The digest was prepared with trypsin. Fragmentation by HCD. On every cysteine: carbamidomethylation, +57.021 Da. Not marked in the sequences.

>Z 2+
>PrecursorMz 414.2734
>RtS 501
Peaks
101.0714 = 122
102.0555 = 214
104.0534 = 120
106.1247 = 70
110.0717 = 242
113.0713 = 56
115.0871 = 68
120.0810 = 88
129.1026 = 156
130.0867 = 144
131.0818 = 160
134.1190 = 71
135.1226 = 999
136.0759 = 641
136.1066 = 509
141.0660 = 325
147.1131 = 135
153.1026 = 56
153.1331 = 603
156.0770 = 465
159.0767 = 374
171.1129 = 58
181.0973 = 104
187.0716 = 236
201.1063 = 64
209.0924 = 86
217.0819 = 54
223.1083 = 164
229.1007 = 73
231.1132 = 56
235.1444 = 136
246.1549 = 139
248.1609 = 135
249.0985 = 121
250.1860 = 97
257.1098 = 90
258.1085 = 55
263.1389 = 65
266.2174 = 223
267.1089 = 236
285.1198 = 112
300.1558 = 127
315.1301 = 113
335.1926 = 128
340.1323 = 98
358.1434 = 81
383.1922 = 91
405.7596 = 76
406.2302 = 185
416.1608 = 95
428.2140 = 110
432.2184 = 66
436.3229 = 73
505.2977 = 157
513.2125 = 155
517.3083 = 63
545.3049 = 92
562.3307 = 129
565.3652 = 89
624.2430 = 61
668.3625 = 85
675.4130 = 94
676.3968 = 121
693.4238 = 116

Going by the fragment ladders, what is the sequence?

A precursor at m/z 414.2734 with charge 2+ means a neutral mass of 826.532 Da.

From a start of water plus a proton (19.018), the y ions read from the C-terminal end:
y1 153.1331: +134.1153 = K(+6.02)
y2 266.2174: +113.0843 = L/I
y4 436.3229: +170.1055 = possibly A + V, or G + L/I (order not shown)
y5 565.3652: +129.0423 = E
y6 693.4238: +128.0586 = Q
From the last y ion to the whole peptide (MH+): 134.12 = K(+6.02)

b ions: N-terminus first, starting mass one proton (1.007):
b(n) 562.3307: +561.3234 = a gap, left open
b(n) 675.4130: +113.0823 = L/I
Whole peptide (MH+, less water) minus the last b ion: 134.12 = K(+6.02)

These steps get as far as K(+6.02)QE[gap 170.1055]LK(+6.02), leaving the gaps open. Any L could be I.

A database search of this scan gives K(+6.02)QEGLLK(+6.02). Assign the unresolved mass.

Gap 170.1055 -> GL (170.106)
Peptide mass: 826.532 Da (calculated).

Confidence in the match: high, 99%
Peaks accounted for:
y1-18: 135.12
y1: 153.13
y1-17: 136.11
y2: 266.22
imm E: 102.06
b2-17: 246.15
b5: 562.33
int(EGL): 300.16
imm Q: 101.07
y6-17: 676.40
y6: 693.42
int(QEG): 315.13
int(QEGL): 428.21
b6: 675.41
b5-17: 545.30
y5: 565.37
prec-17^2: 405.76
y4: 436.32
b4-17: 432.22